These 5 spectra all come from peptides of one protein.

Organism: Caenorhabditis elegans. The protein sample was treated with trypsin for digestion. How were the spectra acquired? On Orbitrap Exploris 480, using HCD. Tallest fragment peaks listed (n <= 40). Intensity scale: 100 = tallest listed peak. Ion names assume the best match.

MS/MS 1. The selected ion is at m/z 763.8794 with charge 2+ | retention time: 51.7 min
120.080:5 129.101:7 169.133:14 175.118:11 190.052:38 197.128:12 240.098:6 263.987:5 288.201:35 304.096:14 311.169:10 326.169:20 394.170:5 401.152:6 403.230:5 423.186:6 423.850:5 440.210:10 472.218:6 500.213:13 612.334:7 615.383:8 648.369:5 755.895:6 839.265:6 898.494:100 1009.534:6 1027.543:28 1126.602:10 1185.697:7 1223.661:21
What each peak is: internal-PV-28 = 169.133, y1 = 175.118, b1 = 190.052, internal-PV = 197.128, b2-64 = 240.098, y2 = 288.201, b2 = 304.096, internal-NPV = 311.169, internal-PVE = 326.169, b3 = 401.152, y3 = 403.230, internal-NPVE = 440.210, a4 = 472.218, b4 = 500.213, y11^2+ = 612.334, y5 = 615.383, y8 = 898.494, y9-18 = 1009.534, y9 = 1027.543, y10 = 1126.602, y11 = 1223.661
Candidates, best first:
#1 [+42.0106]-M[+15.9949]NPVEPADLVDIR 0.99

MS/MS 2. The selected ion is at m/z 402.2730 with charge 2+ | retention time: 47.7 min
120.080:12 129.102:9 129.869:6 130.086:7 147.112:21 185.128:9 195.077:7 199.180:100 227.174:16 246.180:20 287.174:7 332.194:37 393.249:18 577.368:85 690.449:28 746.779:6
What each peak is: imm. F = 120.080, y1-18 = 129.102, y1-17 = 130.086, y1 = 147.112, internal-IA = 185.128, a2 = 199.180, b2 = 227.174, y2 = 246.180, internal-ALF = 332.194, y3 = 393.249, y5 = 577.368, y6 = 690.449
Candidates, best first:
#1 LIALFVK 0.98

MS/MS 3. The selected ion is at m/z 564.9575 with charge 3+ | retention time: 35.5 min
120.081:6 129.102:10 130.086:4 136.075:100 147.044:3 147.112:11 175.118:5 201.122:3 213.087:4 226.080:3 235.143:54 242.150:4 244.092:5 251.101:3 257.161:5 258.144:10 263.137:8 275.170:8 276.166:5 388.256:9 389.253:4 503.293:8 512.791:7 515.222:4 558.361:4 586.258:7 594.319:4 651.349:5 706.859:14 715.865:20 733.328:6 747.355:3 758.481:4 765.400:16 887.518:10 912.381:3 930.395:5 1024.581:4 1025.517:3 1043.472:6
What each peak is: y1-18 = 129.102, y1-17 = 130.086, imm. Y = 136.075, y1 = 147.112, internal-SL = 201.122, internal-EN-18 = 226.080, a2 = 235.143, internal-LQ = 242.150, internal-EN = 244.092, y2-18 = 257.161, y2-17 = 258.144, b2 = 263.137, y2 = 275.170, y3 = 388.256, y9^2+ = 512.791, y5 = 558.361, y10^2+ = 594.319, y11^2+ = 651.349, y12-18^2+ = 706.859, y12^2+ = 715.865, y7 = 758.481, y13^2+ = 765.400, y8 = 887.518, y9 = 1024.581
Candidates, best first:
#1 YVENYHESLGILQK 0.99

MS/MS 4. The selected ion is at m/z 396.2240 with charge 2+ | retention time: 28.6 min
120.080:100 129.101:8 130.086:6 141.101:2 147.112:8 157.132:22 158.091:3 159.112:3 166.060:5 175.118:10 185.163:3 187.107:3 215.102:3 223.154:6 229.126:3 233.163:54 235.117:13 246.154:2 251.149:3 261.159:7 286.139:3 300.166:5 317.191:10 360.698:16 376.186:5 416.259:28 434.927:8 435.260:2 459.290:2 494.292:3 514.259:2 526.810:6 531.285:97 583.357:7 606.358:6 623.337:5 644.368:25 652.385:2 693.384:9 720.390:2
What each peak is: imm. F = 120.080, y1-17 = 158.091, y1 = 175.118, internal-DV-28 = 187.107, internal-DV = 215.102, y2-17 = 229.126, a2 = 233.163, y2 = 246.154, b2 = 261.159, internal-DVA = 286.139, y3-17 = 300.166, y3 = 317.191, b3 = 376.186, y4 = 416.259, y5-17 = 514.259, y5 = 531.285, y6 = 644.368
Candidates, best first:
#1 FLDVAAR 0.99

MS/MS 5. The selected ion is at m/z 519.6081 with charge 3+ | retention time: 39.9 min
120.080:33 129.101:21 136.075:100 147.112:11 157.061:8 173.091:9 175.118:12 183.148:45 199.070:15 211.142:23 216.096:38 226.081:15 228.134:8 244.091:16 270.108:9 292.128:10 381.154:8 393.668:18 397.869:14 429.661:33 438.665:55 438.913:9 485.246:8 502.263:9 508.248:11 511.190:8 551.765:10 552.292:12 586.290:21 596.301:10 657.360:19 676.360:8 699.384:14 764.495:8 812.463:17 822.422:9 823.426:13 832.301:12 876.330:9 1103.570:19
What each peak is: y1-18 = 129.101, imm. Y = 136.075, y1 = 147.112, internal-PI-28 = 183.148, internal-PI = 211.142, a2 = 216.096, b2-18 = 226.081, b2 = 244.091, internal-YQ = 292.128, y4 = 485.246, internal-PIYQ = 502.263, y9^2+ = 552.292, y5 = 586.290, b10-18^2+ = 596.301, y11^2+ = 657.360, y7 = 812.463, y9 = 1103.570
Candidates, best first:
#1 NEPIYQLITHSNK 0.99

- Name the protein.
  Signal recognition particle 14 kDa protein (CELE_F25G6.9, O16928).

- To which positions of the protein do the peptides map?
  MNPVEPADLVDIR (1-13), FLDVAAR (117-123), YVENYHESLGILQK (312-325), LIALFVK (352-358), NEPIYQLITHSNK (819-831).

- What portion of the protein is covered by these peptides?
  They cover 54 of 1373 residues (4%).